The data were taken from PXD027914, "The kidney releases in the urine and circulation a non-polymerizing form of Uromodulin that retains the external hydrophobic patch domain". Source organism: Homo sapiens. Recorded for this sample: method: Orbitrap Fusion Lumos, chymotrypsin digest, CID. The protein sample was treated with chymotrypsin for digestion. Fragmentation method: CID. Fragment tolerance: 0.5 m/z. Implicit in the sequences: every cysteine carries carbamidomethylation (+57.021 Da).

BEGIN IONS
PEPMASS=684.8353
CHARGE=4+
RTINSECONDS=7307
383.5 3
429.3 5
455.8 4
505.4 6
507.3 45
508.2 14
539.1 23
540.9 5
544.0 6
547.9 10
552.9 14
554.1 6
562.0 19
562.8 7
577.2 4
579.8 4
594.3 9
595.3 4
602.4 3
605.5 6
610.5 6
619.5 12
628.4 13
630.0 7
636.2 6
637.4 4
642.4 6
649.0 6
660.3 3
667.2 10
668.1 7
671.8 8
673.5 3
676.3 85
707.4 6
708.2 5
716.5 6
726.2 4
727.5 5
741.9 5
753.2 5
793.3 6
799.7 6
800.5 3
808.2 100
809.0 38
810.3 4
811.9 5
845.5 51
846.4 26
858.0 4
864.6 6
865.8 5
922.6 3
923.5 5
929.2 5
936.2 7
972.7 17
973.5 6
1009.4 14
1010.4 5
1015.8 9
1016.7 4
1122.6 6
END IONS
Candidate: N[+0.9840]STFRSVSELPIMHQDWLNGKEF (85%) / none of these (15%)
Elemental formula: C122H182N32O38S | Theoretical neutral mass: 2735.3014 Da | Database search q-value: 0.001 | Neutral mass: 2735.312 Da | Residues the ladder does not order: N1-S2, T3-V7, P11-I12, M13-D16, N19-F23
Peak annotations: 808.2 is y13²⁺, 676.3 is b6-H2O, 845.5 is y21³⁺, 539.1 is y13³⁺, 562.0 is b10²⁺, 972.7 is y16²⁺, 552.9 is b10-H2O²⁺, 1009.4 is b9, 667.2 is b12²⁺, 594.3 is y5, 1015.8 is b17²⁺, 793.3 is b7, 1122.6 is b10, 707.4 is y6, 1010.4 is b9+i, 929.2 is y15²⁺, 595.3 is y5+i, 922.6 is b16²⁺